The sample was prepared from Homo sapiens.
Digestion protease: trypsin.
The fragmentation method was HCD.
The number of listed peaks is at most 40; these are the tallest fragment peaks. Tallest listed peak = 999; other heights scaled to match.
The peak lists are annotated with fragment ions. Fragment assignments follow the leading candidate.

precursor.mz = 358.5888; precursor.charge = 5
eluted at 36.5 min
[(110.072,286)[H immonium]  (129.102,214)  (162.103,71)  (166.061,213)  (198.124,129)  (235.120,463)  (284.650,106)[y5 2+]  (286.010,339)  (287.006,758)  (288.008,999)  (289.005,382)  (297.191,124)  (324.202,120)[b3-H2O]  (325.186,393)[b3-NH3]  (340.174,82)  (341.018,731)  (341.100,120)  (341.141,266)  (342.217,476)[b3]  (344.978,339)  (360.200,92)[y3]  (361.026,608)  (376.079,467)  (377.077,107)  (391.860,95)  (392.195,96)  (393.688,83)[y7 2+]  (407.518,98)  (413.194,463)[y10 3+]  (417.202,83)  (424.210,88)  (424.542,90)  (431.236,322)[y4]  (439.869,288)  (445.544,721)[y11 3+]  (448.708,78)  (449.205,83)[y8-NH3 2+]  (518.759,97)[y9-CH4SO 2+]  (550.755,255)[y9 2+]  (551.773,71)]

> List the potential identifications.
  KVNIPHWQM[+15.9949]AHAQGR (99%)

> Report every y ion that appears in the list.
y3, y4, y5, y7, y9, y10 and y11.

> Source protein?
Apoptosis-inducing factor 3 (AIFM3, Q96NN9), residues 480 to 494.

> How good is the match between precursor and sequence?
The deviation from the calculated m/z of 358.5873 is +4.1 ppm.